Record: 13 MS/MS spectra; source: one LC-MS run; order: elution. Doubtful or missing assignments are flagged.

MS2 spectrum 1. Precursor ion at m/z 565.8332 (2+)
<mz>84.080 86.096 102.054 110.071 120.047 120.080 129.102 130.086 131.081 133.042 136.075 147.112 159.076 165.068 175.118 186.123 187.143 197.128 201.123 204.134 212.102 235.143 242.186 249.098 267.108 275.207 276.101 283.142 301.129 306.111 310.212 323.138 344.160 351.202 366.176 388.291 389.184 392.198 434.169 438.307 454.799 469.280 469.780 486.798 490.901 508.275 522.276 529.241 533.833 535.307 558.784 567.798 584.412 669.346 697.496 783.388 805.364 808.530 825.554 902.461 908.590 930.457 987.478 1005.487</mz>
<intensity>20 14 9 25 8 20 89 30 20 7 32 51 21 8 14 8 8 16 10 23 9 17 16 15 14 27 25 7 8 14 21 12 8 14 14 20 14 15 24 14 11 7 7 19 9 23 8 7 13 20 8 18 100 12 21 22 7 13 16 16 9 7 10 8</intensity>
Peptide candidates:
  SAM[+15.9949]QIPVLKK (0.99)
Chemical formula: C50H91N13O14S
Matched intensity: 52%
Bond coverage: 7 of 9
Source protein: Large ribosomal subunit protein uL5 (rplE, A0A0H5B2S4)
Termini: one end was not made by the enzyme
Order not shown by the fragments: S1-A2, P6-V7
Interpreted peaks: y5 = 584.41, y1-H2O = 129.10, y1 = 147.11, y1-NH3 = 130.09, y2 = 275.21, b4 = 434.17, b2 = 159.08, y6 = 697.50, int. IPV = 310.21, a2 = 131.08, Imm-K-NH3 = 84.08, y3 = 388.29, y8²⁺ = 486.80, y7 = 825.55, b3 = 306.11, int. M[+15.9949]QI = 389.18, int. PVLK = 438.31, Imm-L/I = 86.10, y7-NH3 = 808.53, prec-CH4SO²⁺ = 533.83, y8-CH4SO²⁺ = 454.80, y8-CH4SO = 908.59, b5-H2O = 529.24

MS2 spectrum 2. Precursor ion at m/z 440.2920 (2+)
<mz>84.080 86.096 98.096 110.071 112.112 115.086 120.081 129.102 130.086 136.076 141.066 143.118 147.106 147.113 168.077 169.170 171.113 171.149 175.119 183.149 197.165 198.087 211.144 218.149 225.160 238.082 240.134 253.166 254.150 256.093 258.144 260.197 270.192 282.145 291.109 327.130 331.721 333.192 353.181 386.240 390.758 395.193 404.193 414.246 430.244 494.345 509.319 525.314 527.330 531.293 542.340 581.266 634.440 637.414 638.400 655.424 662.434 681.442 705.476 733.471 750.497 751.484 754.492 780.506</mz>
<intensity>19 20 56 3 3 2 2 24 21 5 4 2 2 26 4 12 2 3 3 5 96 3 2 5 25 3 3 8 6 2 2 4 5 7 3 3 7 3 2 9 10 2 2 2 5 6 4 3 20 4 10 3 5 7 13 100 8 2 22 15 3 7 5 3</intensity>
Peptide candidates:
  [+26.0157]-VVLRPAAK (0.45)
  another sequence or form (0.55)
Interpreted peaks: y6 = 655.42, a2 = 197.17, a1 = 98.10, y1 = 147.11, b2 = 225.16, y1-H2O = 129.10, a7 = 705.48, y1-NH3 = 130.09, Imm-L/I = 86.10, Imm-K-NH3 = 84.08, b7 = 733.47, y6-NH3 = 638.40, y5 = 542.34, y4 = 386.24, b6 = 662.43, b6²⁺ = 331.72, b4 = 494.35, y7 = 754.49, y2 = 218.15, int. LR = 270.19, a6 = 634.44, int. PAA = 240.13, y5-NH3 = 525.31

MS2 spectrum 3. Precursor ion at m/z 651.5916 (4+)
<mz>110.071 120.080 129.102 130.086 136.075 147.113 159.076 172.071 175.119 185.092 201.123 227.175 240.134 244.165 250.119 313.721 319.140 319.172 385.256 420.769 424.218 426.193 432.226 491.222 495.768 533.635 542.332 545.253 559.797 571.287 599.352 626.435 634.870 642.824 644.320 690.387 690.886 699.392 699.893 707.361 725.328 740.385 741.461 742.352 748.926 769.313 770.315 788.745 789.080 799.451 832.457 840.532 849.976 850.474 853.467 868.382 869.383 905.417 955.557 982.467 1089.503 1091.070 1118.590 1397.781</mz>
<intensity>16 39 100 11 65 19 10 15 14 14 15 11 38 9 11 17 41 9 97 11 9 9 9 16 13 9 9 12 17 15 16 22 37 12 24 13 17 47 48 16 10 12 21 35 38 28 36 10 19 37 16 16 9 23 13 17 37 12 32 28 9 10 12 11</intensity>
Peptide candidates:
  [-18.0106]-EKPSFGNYTTVEANKDVDLKPLR (0.50)
  another sequence or form (0.50)
Interpreted peaks: y3 = 385.26, Imm-Y = 136.08, y12²⁺+i = 699.89, y12²⁺ = 699.39, int. FGN = 319.14, Imm-F = 120.08, y13²⁺ = 748.93, b2 = 240.13, y11²⁺ = 634.87, y14²⁺ = 799.45, b7 = 742.35, y8 = 955.56, y5 = 626.44, y6 = 741.46, y21³⁺+i = 789.08, y5²⁺ = 313.72, y12-H2O²⁺+i = 690.89, y7 = 840.53, y10²⁺ = 599.35, b5 = 571.29, int. TV = 201.12, int. GN = 172.07, y1 = 175.12, int. PS = 185.09, y12-H2O²⁺ = 690.39, b8 = 905.42, b10-H2O²⁺ = 545.25, y12 = 1397.78, y7²⁺ = 420.77, b7-NH3 = 725.33, y21³⁺ = 788.75, y9²⁺ = 542.33, b10-H2O = 1089.50, y15²⁺ = 849.98, b4 = 424.22

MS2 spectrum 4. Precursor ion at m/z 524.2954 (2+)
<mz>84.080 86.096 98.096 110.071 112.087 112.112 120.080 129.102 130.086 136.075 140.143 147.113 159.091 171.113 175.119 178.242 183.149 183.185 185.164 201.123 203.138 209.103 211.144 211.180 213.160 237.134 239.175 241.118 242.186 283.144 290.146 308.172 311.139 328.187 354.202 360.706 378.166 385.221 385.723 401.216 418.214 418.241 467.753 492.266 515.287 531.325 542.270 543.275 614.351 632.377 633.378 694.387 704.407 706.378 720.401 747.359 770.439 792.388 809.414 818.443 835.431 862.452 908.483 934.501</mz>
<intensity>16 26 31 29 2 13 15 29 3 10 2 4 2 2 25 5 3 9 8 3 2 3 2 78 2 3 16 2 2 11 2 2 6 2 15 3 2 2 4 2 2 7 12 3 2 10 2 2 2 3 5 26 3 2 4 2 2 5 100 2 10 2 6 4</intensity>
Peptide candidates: no confident match

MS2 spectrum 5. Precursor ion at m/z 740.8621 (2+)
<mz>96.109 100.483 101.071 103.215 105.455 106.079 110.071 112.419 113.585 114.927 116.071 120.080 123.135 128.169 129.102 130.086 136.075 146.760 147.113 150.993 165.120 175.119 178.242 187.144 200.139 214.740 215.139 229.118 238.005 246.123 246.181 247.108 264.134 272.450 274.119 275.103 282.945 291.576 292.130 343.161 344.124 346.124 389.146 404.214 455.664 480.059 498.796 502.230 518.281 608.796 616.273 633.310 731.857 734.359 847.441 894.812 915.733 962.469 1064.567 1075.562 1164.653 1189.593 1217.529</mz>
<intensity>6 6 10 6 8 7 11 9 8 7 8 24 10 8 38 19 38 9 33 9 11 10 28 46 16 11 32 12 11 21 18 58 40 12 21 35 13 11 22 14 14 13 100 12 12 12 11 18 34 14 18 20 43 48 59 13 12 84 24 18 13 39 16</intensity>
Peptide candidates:
  QYNLDITDE[+14.0157]EVK (0.45)
  QYNLDITDEE[+14.0157]VK (0.45)
The doubt is over which residue is modified.
Interpreted peaks (top candidate): b3-NH3 = 389.15, y8 = 962.47, y7 = 847.44, y6 = 734.36, int. IT-CO = 187.14, prec-H2O²⁺ = 731.86, a2 = 264.13, y10 = 1189.59, y1-H2O = 129.10, Imm-Y = 136.08, b2-NH3 = 275.10, y4 = 518.28, y1 = 147.11, int. IT = 215.14, b2 = 292.13, b2-H2O = 274.12, y5 = 633.31, y1-NH3 = 130.09, y2 = 246.18, y9 = 1075.56, b5-H2O = 616.27, b4-NH3 = 502.23, b10-H2O = 1217.53, int. NLD = 343.16, int. LD = 229.12, a1 = 101.07

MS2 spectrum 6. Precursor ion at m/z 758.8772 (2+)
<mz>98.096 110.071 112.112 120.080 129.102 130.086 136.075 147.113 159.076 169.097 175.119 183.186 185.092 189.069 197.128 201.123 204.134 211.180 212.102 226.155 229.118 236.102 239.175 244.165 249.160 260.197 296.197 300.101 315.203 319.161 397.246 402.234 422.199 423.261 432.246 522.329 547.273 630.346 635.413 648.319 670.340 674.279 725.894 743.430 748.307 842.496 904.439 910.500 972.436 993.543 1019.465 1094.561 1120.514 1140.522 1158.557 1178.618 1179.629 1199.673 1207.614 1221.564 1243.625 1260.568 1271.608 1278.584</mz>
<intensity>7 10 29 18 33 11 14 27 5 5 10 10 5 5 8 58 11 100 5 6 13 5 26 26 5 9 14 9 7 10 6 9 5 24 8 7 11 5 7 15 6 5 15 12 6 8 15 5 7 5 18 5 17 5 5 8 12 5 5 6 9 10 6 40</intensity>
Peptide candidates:
  [+26.0157]-VLGTTDGAQTDLDGK (0.80)
  another sequence or form (0.20)
Interpreted peaks: a2 = 211.18, int. DL-CO = 201.12, y13 = 1278.58, y1-H2O = 129.10, y1 = 147.11, b2 = 239.18, y10 = 1019.47, y11 = 1120.51, y9 = 904.44, y6 = 648.32, b3 = 296.20, int. DL = 229.12, y2 = 204.13, y5 = 547.27, y1-NH3 = 130.09, y3 = 319.16, y13-H2O = 1260.57, y4 = 432.25, a1 = 98.10, b7 = 670.34, b4 = 397.25, y12 = 1221.56, int. GT = 159.08

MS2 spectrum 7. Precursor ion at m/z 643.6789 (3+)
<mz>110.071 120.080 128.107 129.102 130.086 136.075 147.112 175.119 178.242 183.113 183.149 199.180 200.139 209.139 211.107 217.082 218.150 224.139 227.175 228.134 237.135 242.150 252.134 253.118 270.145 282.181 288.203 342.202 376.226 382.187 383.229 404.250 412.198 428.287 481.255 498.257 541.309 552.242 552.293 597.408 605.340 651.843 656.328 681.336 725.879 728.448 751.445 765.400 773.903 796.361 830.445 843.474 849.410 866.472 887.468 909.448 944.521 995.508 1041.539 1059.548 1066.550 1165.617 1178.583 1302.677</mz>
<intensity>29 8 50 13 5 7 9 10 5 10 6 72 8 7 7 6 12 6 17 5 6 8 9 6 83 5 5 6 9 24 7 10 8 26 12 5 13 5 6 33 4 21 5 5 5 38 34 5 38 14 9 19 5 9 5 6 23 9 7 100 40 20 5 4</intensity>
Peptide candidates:
  [+42.0106]-INIPFHVAEDPLHSVAK (0.60)
  another sequence or form (0.40)
Interpreted peaks: b2 = 270.15, a1 = 128.11, y10 = 1066.55, y14²⁺ = 773.90, y7 = 751.45, Imm-H = 110.07, int. PFH = 382.19, y12²⁺ = 651.84, y11 = 1165.62, y1-H2O = 129.10, y5 = 541.31, y2 = 218.15, int. PFHV = 481.26, y4 = 404.25, y15²⁺ = 830.45, y7²⁺ = 376.23, y9 = 995.51, b2-H2O = 252.13, y1 = 147.11, y8 = 866.47, y2-H2O = 200.14, a2 = 242.15, Imm-F = 120.08, int. HV-CO = 209.14, b3 = 383.23, int. HV = 237.14, int. PFHVA = 552.29, b2-NH3 = 253.12, y9²⁺ = 498.26, y1-NH3 = 130.09, y16²⁺ = 887.47, int. PFHVAE = 681.34, b10 = 1178.58, int. NI = 228.13, y12 = 1302.68, int. PLHSVA = 605.34

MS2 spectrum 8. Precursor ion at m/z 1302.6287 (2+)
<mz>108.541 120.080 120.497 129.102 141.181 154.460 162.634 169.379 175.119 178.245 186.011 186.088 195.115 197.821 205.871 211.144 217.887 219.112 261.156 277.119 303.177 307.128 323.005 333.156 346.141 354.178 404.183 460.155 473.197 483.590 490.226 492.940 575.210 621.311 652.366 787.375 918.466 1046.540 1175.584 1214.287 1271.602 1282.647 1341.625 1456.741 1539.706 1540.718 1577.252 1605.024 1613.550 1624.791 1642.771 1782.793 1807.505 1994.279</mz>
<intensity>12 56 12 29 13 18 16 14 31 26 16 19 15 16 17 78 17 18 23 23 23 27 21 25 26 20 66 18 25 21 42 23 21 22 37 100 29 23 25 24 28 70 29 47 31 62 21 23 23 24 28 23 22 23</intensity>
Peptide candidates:
  NAFESVSLDNAPALEQLW[+15.9949]LNDNK (0.40)
  another sequence or form (0.60)
Interpreted peaks: y6-H2O = 787.38, b15-H2O = 1540.72, Imm-F = 120.08, y12 = 1456.74, y4 = 490.23, int. PALEQL = 652.37, y1-H2O = 129.10, y7 = 918.47, y4-NH3 = 473.20, b3 = 333.16, y14-NH3 = 1624.79, y2 = 261.16, int. NAPA = 354.18, b2 = 186.09

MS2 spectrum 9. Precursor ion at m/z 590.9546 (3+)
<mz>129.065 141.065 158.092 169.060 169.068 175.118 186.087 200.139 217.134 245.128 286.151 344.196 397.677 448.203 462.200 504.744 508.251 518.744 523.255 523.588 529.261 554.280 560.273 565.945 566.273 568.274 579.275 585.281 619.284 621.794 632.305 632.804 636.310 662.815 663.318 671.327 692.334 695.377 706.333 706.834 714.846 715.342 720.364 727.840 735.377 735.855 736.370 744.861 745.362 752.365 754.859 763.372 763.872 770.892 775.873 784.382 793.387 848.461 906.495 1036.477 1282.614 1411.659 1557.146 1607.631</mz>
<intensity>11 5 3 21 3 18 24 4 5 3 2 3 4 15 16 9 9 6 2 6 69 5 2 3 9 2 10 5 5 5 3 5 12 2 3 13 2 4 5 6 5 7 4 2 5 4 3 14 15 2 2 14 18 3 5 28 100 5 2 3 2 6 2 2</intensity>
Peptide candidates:
  GQPFVVQELVQGFER plus a calcium ion in place of two protons (+37.947 Da), site not determined (0.90)
Interpreted peaks: y13²⁺ = 793.39, y13³⁺ = 529.26, y13-H2O²⁺ = 784.38, b2 = 186.09, b2-NH3 = 169.06, y1 = 175.12, int. QGFE = 462.20, y12²⁺+i = 745.36, y12²⁺ = 744.86, y11²⁺ = 671.33, y5 = 636.31, y4 = 508.25, prec-NH3³⁺ = 585.28, y6 = 735.38, y10²⁺ = 621.79, int. PF-CO = 217.13, y5-NH3 = 619.28, y7 = 848.46, y12-H2O²⁺ = 735.86, a2 = 158.09, int. PF = 245.13, y11-NH3²⁺+i = 663.32, int. PFV = 344.20, b9 = 1036.48, y11-NH3²⁺ = 662.82, y2-H2O = 286.15

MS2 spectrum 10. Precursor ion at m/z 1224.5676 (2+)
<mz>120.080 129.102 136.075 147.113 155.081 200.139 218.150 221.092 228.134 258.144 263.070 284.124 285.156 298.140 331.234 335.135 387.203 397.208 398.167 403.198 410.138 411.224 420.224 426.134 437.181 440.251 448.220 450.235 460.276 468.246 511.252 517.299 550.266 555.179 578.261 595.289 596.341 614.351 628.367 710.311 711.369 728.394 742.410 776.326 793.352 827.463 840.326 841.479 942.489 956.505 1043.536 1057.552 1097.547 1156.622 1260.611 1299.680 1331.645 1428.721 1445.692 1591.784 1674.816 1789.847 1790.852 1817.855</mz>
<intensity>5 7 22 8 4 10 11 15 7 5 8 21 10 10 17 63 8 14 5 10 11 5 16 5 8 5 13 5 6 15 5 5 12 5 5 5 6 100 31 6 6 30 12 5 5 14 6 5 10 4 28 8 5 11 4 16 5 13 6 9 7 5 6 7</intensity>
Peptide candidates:
  YGNLFDM[+15.9949]YEE[+14.0157]ITDVNPGELAK (0.85)
  another sequence or form (0.15)
Chemical formula: C109H162N24O38S
Matched intensity: 78%
Bond coverage: 19 of 20
Source protein: succinate dehydrogenase (sdhA, A0A0S3UKA6)
Order not shown by the fragments: Y1-G2
Interpreted peaks: y6 = 614.35, b3 = 335.14, y7 = 728.39, y10 = 1043.54, Imm-Y = 136.08, int. PGE = 284.12, y3 = 331.23, a4 = 420.22, y12 = 1299.68, b2 = 221.09, int. PGELA = 468.25, y8 = 827.46, int. PGEL = 397.21, b4 = 448.22, y13 = 1428.72, y11 = 1156.62, y2 = 218.15, int. FDM[+15.9949] = 410.14, int. GNL = 285.16, y2-H2O = 200.14, y9 = 942.49, y14 = 1591.78, y1 = 147.11, int. DM[+15.9949] = 263.07, y1-H2O = 129.10, y15-CH4SO = 1674.82, int. NL = 228.13, y16-CH4SO+i = 1790.85, b6 = 710.31, y6-H2O = 596.34, b7-NH3 = 840.33, y7-NH3 = 711.37, y4 = 460.28, int. DM[+15.9949]Y = 426.13, int. DM[+15.9949]YE = 555.18, y16-CH4SO = 1789.85, b5-NH3 = 578.26, int. NPGE = 398.17, Imm-F = 120.08, b5 = 595.29, y5 = 517.30, b7-CH4SO = 793.35, int. PG = 155.08

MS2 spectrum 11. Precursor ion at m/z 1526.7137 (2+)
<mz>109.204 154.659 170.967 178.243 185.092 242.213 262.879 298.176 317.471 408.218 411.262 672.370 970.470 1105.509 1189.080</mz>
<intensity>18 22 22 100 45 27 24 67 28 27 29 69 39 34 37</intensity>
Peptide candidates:
  [+26.0157]-TGIINFTSFASNETAFGYAGNGPM[+15.9949]NMIGK (0.20)
  [+26.0157]-TGIINFTSFASNETAFGYAGNGPMNM[+15.9949]IGK (0.20)
  another sequence or form (0.60)
The doubt is over which residue is modified.
Interpreted peaks (top candidate): b6 = 672.37, b3 = 298.18, b2 = 185.09, y10-CH4SO = 970.47, y11 = 1105.51, b4 = 411.26

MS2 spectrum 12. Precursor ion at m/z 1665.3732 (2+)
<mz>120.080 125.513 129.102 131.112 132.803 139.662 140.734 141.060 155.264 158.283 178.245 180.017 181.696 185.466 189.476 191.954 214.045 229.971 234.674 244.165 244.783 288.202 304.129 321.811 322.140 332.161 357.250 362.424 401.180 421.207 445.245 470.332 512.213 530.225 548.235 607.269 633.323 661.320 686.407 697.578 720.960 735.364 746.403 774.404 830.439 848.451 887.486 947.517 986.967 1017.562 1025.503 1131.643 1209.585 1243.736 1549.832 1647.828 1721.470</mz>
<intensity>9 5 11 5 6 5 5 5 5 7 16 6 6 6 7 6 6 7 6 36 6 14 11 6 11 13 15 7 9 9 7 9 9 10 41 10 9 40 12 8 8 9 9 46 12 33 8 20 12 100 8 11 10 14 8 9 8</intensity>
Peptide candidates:
  SSFVADKIVM[+15.9949]DGLTYDDVLLIPAYSEILPK selected as M+1 (0.90)
Chemical formula: C153H242N32O48S
Matched intensity: 60%
Bond coverage: 14 of 29
Source protein: Inosine-5'-monophosphate dehydrogenase (guaB, A0A0S3ULB8)
Order not shown by the fragments: S1-F3, A5-D6, M10-D11, G12-V18, P22-Y24, S25-E26, P29-K30
Interpreted peaks: y9 = 1017.56, int. PAYSE = 548.24, int. PAYSEI = 661.32, y2 = 244.17, b8 = 848.45, b9 = 947.52, y3 = 357.25, y11 = 1243.74, int. PAY = 332.16, b8-H2O = 830.44, b18²⁺ = 986.97, y6 = 686.41, b3-H2O = 304.13, y1-H2O = 129.10, b3 = 322.14, b6 = 607.27, b11 = 1209.59, b4 = 421.21, b7 = 735.36, y4 = 470.33, Imm-F = 120.08, int. IPAY = 445.25

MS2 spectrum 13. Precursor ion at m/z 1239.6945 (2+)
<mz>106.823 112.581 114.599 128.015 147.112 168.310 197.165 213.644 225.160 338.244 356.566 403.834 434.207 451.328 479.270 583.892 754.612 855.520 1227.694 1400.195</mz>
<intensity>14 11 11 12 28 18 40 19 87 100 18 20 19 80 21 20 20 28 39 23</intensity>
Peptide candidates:
  [+26.0157]-VVILLTDGSNNVGDISPLTAAAIAK (0.40)
  another sequence or form (0.60)
Interpreted peaks: b3 = 338.24, b2 = 225.16, b4 = 451.33, a2 = 197.17, y13 = 1227.69, y1 = 147.11

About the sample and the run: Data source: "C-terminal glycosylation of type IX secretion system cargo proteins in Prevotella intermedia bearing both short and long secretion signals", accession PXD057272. The biological material was derived from Prevotella intermedia ATCC 25611 = DSM 20706. Experimental condition: strain: ATCC 25611; medium: brain-heart infusion and tryptic soy broth with hemin, vitamin K and cysteine; time: 24 h growth. Cleavage enzyme: trypsin. The instrument was Orbitrap Fusion Lumos.